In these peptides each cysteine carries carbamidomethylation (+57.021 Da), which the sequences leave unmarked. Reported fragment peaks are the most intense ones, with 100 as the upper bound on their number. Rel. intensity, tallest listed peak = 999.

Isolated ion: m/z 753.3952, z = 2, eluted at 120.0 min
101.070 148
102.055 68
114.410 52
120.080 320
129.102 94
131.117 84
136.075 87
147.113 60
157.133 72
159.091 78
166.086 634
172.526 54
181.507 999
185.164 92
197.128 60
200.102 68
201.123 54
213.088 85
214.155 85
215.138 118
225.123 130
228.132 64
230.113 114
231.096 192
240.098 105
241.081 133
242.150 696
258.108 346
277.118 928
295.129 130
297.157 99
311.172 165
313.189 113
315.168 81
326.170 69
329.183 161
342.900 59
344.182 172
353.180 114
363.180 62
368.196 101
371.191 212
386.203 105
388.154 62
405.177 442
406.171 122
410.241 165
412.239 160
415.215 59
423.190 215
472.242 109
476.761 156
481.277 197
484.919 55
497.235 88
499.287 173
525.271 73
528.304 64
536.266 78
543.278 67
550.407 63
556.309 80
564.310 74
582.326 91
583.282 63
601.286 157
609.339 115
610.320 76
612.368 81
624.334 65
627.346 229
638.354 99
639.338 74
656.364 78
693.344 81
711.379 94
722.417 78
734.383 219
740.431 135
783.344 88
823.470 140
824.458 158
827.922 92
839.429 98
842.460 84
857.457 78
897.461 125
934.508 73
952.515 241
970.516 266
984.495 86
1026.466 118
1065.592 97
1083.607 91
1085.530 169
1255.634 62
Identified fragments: 166.086 y1 | 295.129 y2 | 423.190 y3 | 536.266 y4 | 242.150 b2 | 329.183 b3 | 556.309 b5 | 627.346 b6 | 740.431 b7 | 970.516 b9 | 1083.607 b10 | 277.118 y2-H2O | 405.177 y3-H2O | 225.123 b2-NH3 | 311.172 b3-H2O | 410.241 b4-H2O | 609.339 b6-H2O | 610.320 b6-NH3 | 722.417 b7-H2O | 823.470 b8-H2O | 824.458 b8-NH3 | 952.515 b9-H2O | 1065.592 b10-H2O | 214.155 a2 | 197.128 int(LT-H2O) | 200.102 int(QA) | 213.088 int(TE-H2O) | 215.138 int(LT) | 228.132 int(VQ) | 230.113 int(QE-CO) | 231.096 int(TE) | 240.098 int(QE-H2O) | 258.108 int(QE) | 297.157 int(QSV-H2O) | 313.189 int(QAL) | 315.168 int(QSV) | 326.170 int(LTE-H2O) | 344.182 int(LTE) | 353.180 int(EIQ-H2O) | 371.191 int(EIQ) | 386.203 int(SVQA) | 472.242 int(TEIQ) | 101.070 immonium Q | 102.055 immonium E | 120.080 immonium F
Potential peptides:
- LQSVQALTEIQEF (prob. 0.99)
Mods: none
Molecular formula: C67H108N16O23
Calculated mass: 1504.7773 Da
Intensity explained: 59%
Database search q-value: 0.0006
Protein: DNA-dependent protein kinase catalytic subunit (PRKDC, P78527)
Location: 3129-3141
Organism: Homo sapiens
Observed mass: 1504.776 Da
Order not fixed by the main ion series: L1-Q2, V4-Q5, T8-E9

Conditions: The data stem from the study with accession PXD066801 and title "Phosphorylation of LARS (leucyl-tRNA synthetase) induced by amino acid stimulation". Organism of origin: Homo sapiens. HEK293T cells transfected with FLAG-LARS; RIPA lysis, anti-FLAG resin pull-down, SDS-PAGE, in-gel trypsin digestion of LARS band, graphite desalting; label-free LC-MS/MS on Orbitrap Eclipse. Recorded for this sample: strain: HEK293T; material: cells; genotype: overexpression of FLAG-tagged LARS; extract: anti-FLAG affinity purification, in-gel digest of LARS band. The proteins were cleaved with trypsin. The measurements were made on Orbitrap Eclipse.